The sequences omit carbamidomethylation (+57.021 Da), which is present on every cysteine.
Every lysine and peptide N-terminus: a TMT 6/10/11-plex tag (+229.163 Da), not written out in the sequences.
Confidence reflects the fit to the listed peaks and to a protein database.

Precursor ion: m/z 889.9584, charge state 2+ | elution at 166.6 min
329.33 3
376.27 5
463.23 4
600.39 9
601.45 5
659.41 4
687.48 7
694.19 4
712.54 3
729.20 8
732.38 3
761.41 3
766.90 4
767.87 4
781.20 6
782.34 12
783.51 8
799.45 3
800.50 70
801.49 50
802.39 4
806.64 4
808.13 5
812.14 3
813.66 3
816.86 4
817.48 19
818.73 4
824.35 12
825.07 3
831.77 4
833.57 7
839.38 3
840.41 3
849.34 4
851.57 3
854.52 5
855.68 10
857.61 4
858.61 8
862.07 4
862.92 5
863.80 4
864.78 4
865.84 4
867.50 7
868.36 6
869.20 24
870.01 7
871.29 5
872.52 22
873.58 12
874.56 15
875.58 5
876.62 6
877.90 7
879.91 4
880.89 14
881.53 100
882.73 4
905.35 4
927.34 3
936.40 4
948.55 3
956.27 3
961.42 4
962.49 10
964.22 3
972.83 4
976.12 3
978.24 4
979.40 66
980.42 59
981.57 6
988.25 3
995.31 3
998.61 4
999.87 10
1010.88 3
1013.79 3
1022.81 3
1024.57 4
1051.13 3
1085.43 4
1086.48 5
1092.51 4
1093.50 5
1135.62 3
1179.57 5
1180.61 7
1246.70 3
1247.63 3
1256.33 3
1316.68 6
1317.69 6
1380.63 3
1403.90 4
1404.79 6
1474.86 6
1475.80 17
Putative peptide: VASISLPTSCASAGTQ
How sure: high, 99%
Other possibilities: nothing close
Modifications: only the fixed ones
Error: -3.4 ppm
Intensity explained: 27%
From protein: Serine protease 1 (PRSS1, P00760)
Observed mass: 1777.902 Da
Cleavage: one end was not made by the enzyme
Order taken from the database: A2-I4, P7-T8, C10-A11, G14-Q16
Ions assigned:
329.33 b(1)+
376.27 y(4)+
463.23 y(5)+
600.39 b(4)+
659.41 a(5)+
687.48 b(5)+
694.19 y(7)+
782.34 b(6)-H2O+
783.51 b(6)-H2O+ isotope
800.50 b(6)+
880.89 parent-H2O++
961.42 y(10)-H2O+
962.49 y(10)-NH3+
979.40 y(10)+
998.61 b(8)+
1092.51 y(11)+
1179.57 y(12)+
1316.68 b(11)+
1474.86 b(13)+

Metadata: The sample was obtained from Rattus norvegicus. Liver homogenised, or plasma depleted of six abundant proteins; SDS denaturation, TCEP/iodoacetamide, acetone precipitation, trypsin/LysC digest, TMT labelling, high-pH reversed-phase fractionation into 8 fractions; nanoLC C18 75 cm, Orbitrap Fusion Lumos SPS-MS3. The peptides come from proteins digested with trypsin. Precursors were fragmented using CID; instrument: Orbitrap Fusion Lumos. Fragment tolerance: 0.5 m/z.